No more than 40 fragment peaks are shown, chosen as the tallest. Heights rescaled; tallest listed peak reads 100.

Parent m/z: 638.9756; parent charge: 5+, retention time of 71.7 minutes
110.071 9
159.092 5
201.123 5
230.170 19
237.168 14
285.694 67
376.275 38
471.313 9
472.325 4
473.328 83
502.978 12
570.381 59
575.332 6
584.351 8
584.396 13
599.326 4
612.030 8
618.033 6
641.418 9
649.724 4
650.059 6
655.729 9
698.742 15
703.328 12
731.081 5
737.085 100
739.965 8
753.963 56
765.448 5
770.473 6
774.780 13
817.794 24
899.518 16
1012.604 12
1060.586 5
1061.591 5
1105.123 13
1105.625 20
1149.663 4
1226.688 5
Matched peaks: 376.275 y1, 473.328 y2, 237.168 y2(2+), 570.381 y3, 285.694 y3(2+), 641.418 y4, 1226.688 y9, 471.313 b3, 584.396 b4, 770.473 b5, 899.518 b6, 1012.604 b7, 1149.663 b8, 575.332 b8(2+), 753.963 b9(2+), 502.978 b9(3+), 584.351 b11(3+), 618.033 b12(3+), 655.729 b13(3+), 698.742 b14(3+), 1105.123 b15(2+), 737.085 b15(3+), 774.780 b16(3+), 817.794 b17(3+), 703.328 internal PFTIED, 110.071 immonium H, 159.092 immonium W, 230.170 intact tag, 1105.625 b15(2+) isotope
Rank 1: [TMT6plex]-AAVLWELHK[TMT6plex]PFTIEDIEVAPPK[TMT6plex] (prob. 0.99)
Modified residues: a TMT 6/10/11-plex tag on the N-terminus, a TMT 6/10/11-plex tag on K9 and a TMT 6/10/11-plex tag on K22
Precursor mass error: +0.2 ppm
From protein: Alcohol dehydrogenase 1 (Adh1, P00329)
Residues: 12-33
Taxon: Mus musculus
Neutral mass: 3189.842 Da

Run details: In terms of species, the sample is from Mus musculus. Conditions of this sample: strain: C57BL/6N; sex: male and female mixed in TMT set. The peptides result from digestion with trypsin. Note that the data were acquired on Orbitrap Exploris 240 with HCD fragmentation.